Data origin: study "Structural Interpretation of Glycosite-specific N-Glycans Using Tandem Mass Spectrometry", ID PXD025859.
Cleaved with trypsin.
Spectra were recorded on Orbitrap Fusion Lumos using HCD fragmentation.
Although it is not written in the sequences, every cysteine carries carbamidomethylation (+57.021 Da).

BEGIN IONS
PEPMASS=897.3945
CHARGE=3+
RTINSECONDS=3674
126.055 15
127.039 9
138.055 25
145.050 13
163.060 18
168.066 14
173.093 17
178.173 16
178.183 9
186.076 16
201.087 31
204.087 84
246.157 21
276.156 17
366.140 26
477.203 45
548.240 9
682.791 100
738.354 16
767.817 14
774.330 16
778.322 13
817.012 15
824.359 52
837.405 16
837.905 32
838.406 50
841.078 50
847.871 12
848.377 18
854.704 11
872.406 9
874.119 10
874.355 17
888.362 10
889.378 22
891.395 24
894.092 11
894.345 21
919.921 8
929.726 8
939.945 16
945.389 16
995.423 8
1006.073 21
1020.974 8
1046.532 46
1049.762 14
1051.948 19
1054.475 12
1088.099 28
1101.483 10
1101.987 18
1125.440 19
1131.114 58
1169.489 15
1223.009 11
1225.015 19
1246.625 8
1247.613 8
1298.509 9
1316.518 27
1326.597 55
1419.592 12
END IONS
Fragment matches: 682.791 is y11^2 | 1326.597 is b12 | 891.395 is p-H2O^3 | 246.157 is y2 | 1225.015 is y20^2 | 1051.948 is y17^2 | 1101.987 is y18^2 iso1 | 945.389 is y15^2 | 817.012 is y20^3 | 854.704 is y21^3 | 1223.009 is b21^2 | 1101.483 is y18^2
What it could be:
1. GAISCVNVHICDSPFHCTMEEAR, probability 90%
Mods: only the fixed ones
Calculated mass: 2689.1505 Da
Error: +4.1 ppm
Intensity explained: 23%
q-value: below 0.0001
Protein: Inorganic pyrophosphatase 2, mitochondrial (Ppa2, Q91VM9)
Protein's organism: Mus musculus
Precursor neutral mass: 2689.162 Da